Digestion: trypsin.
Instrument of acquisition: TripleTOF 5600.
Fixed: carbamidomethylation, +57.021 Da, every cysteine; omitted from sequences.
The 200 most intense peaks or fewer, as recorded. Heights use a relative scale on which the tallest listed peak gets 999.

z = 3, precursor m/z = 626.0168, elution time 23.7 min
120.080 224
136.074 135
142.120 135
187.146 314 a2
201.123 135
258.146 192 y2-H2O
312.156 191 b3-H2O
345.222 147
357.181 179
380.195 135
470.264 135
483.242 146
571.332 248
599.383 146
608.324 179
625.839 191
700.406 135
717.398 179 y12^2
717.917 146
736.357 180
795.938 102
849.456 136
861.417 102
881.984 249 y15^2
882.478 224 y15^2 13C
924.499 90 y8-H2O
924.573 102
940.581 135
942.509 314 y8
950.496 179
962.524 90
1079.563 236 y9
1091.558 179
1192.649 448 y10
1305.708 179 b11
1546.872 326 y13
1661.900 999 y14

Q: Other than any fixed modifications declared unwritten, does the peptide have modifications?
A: Modifications to report: none.

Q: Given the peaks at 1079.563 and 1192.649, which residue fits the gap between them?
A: Subtraction gives 113.086, which matches the residue mass of leucine or isoleucine (L/I) (113.084).

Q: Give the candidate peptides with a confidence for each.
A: LTDLQLLHELEPVVEK
Reliability: near certain
Alternative assignments: n/a

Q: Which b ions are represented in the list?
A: b11.